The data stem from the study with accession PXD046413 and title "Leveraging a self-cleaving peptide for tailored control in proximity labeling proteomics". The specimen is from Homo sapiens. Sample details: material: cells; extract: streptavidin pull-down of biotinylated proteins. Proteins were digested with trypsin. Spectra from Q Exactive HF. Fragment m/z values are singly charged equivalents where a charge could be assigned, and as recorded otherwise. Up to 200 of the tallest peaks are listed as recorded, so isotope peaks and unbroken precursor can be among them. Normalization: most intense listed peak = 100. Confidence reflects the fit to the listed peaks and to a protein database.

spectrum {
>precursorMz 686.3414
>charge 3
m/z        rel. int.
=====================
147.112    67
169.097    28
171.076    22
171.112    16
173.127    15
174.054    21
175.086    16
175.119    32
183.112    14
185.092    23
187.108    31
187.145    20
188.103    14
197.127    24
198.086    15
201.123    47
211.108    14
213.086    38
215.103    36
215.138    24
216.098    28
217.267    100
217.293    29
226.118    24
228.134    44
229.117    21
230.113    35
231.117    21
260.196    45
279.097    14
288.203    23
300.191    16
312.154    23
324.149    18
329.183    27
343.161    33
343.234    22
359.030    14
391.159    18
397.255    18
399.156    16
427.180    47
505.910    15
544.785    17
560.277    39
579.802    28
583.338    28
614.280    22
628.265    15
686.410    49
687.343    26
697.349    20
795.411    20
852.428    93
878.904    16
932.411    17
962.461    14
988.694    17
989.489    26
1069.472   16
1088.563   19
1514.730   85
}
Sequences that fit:
- VDINTPDVDVHGPDWHLK: very high
Molecular formula: C92H137N25O29
Mass error: +0.5 ppm
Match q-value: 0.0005
From protein: Neuroblast differentiation-associated protein AHNAK (AHNAK, Q09666)
Taxon: Homo sapiens
Explained peaks:
147.112 → y1
260.196 → y2
397.255 → y3
583.338 → y4
795.411 → y6
852.428 → y7
989.489 → y8
1088.563 → y9
544.785 → y9^2
1514.730 → y13
215.103 → b2
187.108 → a2
300.191 → a3
312.154 → internal PDV
329.183 → internal INT
343.161 → internal DIN
427.180 → internal PDVD